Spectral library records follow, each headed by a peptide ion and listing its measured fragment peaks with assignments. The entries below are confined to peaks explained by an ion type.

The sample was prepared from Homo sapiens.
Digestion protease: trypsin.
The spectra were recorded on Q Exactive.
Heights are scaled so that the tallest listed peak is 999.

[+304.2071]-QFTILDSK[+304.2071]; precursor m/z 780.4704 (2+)
m/z=1022.5788 | intensity=999 | annotation=b6;
m/z=433.2719 | intensity=870 | annotation=b1;
m/z=538.3498 | intensity=813 | annotation=y2;
m/z=766.4600 | intensity=646 | annotation=y4;
m/z=451.3169 | intensity=512 | annotation=y1;
m/z=681.3850 | intensity=449 | annotation=b3;
m/z=305.2120 | intensity=434 | annotation=intact tag;
m/z=580.3396 | intensity=378 | annotation=b2
P(correct): 99%

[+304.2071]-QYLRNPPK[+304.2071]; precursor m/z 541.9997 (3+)
m/z=645.4253 | intensity=999 | annotation=y3;
m/z=548.3720 | intensity=558 | annotation=y2;
m/z=451.3188 | intensity=431 | annotation=y1;
m/z=305.2152 | intensity=320 | annotation=intact tag;
m/z=596.3365 | intensity=314 | annotation=b2;
m/z=433.2711 | intensity=293 | annotation=b1;
m/z=759.4703 | intensity=236 | annotation=y4
P(correct): 99%

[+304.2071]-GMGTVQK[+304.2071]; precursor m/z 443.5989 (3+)
m/z=579.3763 | intensity=999 | annotation=y2;
m/z=651.3427 | intensity=972 | annotation=b4;
m/z=451.3187 | intensity=901 | annotation=y1;
m/z=633.3321 | intensity=803 | annotation=b4-H2O;
m/z=562.3446 | intensity=543 | annotation=y2-NH3;
m/z=550.2952 | intensity=379 | annotation=b3;
m/z=493.2744 | intensity=302 | annotation=b2;
m/z=362.2375 | intensity=196 | annotation=b1;
m/z=305.2123 | intensity=167 | annotation=intact tag;
m/z=623.3485 | intensity=154 | annotation=a4;
m/z=750.4107 | intensity=111 | annotation=b5;
m/z=732.3990 | intensity=65 | annotation=b5-H2O;
m/z=678.4420 | intensity=47 | annotation=y3;
m/z=465.2762 | intensity=46 | annotation=a2
P(correct): 99%

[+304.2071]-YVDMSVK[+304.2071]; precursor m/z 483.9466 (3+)
m/z=451.3185 | intensity=999 | annotation=y1;
m/z=682.3715 | intensity=722 | annotation=b3;
m/z=813.4117 | intensity=214 | annotation=b4;
m/z=550.3884 | intensity=206 | annotation=y2;
m/z=882.4343 | intensity=184 | annotation=b5-H2O;
m/z=468.2775 | intensity=183 | annotation=b1;
m/z=567.3448 | intensity=157 | annotation=b2;
m/z=900.4438 | intensity=99 | annotation=b5;
m/z=637.4189 | intensity=99 | annotation=y3
P(correct): 99%

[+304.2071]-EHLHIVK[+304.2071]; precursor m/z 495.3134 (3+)
m/z=451.3190 | intensity=999 | annotation=y1;
m/z=550.3875 | intensity=590 | annotation=y2;
m/z=684.3988 | intensity=505 | annotation=b3;
m/z=571.3151 | intensity=295 | annotation=b2;
m/z=663.4714 | intensity=291 | annotation=y3;
m/z=656.4022 | intensity=107 | annotation=a3;
m/z=251.1495 | intensity=104 | annotation=internal-HL;
m/z=411.2321 | intensity=61 | annotation=b4++;
m/z=543.3205 | intensity=42 | annotation=a2
P(correct): 98%